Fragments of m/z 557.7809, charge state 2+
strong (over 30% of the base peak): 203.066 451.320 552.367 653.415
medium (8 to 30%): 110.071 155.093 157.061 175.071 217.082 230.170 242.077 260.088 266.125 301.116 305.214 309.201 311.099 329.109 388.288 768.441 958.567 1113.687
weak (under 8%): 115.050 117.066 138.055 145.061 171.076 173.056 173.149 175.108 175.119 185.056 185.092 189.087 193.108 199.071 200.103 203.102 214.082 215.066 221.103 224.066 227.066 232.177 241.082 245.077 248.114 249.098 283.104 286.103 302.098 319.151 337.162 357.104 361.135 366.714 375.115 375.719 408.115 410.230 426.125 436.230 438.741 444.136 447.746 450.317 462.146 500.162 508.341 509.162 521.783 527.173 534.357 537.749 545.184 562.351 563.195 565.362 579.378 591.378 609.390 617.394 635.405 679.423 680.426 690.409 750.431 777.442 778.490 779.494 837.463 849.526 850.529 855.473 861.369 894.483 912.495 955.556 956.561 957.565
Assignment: SDGSDTTK(tmtpro) 0.99
Modified residues: a TMTpro tag on K8
Molecular formula: C38[13C]7H76N10[15N]2O20
Calculated monoisotopic mass: 1113.5474 Da
Bonds covered: 6 of 7
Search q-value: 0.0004
Protein: Beta-gamma crystallin domain containing 3 (Crybg3, A0A338P6N4)
Protein's organism: Mus musculus
Neutral mass: 1113.547 Da
Ion assignments: int. GS-CO 117.07; int. GS 145.06; int. DG 173.06; a2 175.07; int. TT-CO 175.11; b2-H2O 185.06; int. TT-H2O 185.09; int. DT-CO 189.09; int. DT-H2O 199.07; b2 203.07; int. TT 203.10; int. DT 217.08; b3-H2O 242.08; b3 260.09; tag ion 305.21; b4-H2O 329.11; int. GSDT 361.14; int. DGSD 375.12; y4-H2O 2+ 375.72; b5-H2O 444.14; y6-H2O 2+ 447.75; y1 451.32; b5 462.15; y2-H2O 534.36; b6-H2O 545.18; y2 552.37; b6 563.20; y3-H2O 635.41; y3 653.42; y4-H2O 750.43; y4 768.44; y5-H2O 837.46; y5 855.47; y6-H2O 894.48; y6 912.50

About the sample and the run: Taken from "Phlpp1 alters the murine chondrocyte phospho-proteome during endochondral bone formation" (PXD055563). Organism(s): Mus musculus. Conditions of this sample: material: chondrocytes; extract: total protein (unenriched); fraction: 05. For digestion, trypsin was used. Note that the instrument was Orbitrap Fusion Lumos.